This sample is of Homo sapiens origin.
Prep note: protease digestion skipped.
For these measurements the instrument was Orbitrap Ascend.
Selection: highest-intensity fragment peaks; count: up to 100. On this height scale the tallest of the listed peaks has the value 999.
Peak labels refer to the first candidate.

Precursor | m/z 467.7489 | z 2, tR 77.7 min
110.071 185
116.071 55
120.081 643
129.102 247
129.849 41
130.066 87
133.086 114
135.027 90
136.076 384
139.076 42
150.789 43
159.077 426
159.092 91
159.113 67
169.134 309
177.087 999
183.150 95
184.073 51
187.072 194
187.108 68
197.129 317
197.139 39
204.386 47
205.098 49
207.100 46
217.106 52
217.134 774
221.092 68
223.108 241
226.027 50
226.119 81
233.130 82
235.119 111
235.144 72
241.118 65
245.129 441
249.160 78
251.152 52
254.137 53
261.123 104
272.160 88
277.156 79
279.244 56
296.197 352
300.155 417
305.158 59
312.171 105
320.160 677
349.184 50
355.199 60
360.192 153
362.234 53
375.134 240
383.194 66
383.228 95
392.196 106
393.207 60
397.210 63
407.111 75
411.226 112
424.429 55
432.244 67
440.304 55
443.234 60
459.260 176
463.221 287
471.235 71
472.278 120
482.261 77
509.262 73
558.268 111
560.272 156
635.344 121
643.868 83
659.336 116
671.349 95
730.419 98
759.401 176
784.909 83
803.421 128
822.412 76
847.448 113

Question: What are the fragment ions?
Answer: {"y2 +SA": 177.087, "y5 +PVV": 472.278, "y6 +Y": 635.344, "b2 +DA": 187.072, "b3 +L": 300.155, "b4 +Y": 463.221, "b5 +P": 560.272, "b6 +V": 659.336, "y7-H2O": 730.419, "a2": 159.077, "a3": 272.160, "internal-PVV": 296.197, "internal-YPV": 360.192, "internal-PVVS": 383.228, "internal-YPVV": 459.260, "imm Y": 136.076}

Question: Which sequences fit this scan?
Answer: DALYPVVSA
How sure: 99%

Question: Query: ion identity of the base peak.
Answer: That peak, m/z 177.087, is y2: the last 2 residues (SA), charge 1+.

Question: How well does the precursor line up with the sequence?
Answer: Theory gives m/z 467.7477; the error is then +2.7 ppm.

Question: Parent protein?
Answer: Ribonuclease H2 subunit A (RNASEH2A, O75792), residues 169 to 177.